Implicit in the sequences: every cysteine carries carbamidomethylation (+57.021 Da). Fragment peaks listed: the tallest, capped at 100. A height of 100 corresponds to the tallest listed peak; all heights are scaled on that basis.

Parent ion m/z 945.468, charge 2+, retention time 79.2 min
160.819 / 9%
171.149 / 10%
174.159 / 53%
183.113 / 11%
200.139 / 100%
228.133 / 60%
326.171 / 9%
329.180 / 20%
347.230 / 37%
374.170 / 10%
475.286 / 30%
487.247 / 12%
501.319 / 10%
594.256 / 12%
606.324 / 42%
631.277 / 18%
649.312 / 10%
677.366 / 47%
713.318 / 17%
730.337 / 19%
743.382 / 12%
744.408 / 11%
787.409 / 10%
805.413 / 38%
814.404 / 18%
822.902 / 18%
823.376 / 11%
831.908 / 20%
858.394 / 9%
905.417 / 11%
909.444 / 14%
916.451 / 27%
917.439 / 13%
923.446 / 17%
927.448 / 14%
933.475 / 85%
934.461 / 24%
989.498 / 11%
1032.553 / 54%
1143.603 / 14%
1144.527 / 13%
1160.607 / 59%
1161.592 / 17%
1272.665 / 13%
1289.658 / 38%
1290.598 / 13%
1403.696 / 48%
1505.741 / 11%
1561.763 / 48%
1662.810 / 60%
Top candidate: NITGTNEQVQQAMQSLK (very high, 99%)
Mods: none
Elemental formula: C77H132N24O29S
Matched intensity: 71%
Bond coverage: 12 of 16
Neutral mass: 1888.921 Da
Order not shown by the fragments: N1-I2, G4-T5, S15-K17
Peak identities:
- 347.23: y3
- 475.29: y4
- 606.32: y5
- 677.37: y6
- 805.41: y7
- 933.48: y8
- 1032.55: y9
- 1160.61: y10
- 1289.66: y11
- 1403.70: y12
- 1561.76: y14
- 1662.81: y15
- 831.91: y15(2+)
- 228.13: b2
- 329.18: b3
- 487.25: b5
- 730.34: b7
- 858.39: b8
- 787.41: y7-H2O
- 916.45: y8-NH3
- 1143.60: y10-NH3
- 822.90: y15-H2O(2+)
- 713.32: b7-NH3
- 200.14: a2

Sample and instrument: Origin (species): Cricetulus griseus. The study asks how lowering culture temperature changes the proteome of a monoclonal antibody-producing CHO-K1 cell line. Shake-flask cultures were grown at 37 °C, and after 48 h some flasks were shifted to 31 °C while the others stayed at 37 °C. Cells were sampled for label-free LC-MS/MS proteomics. Experimental condition: strain: CHO-K1 (monoclonal antibody producing); material: cells; medium: SFM-II; treatment: temperature shift to 31 °C. Digest: trypsin. Precursors were fragmented using HCD; instrument: Orbitrap Eclipse.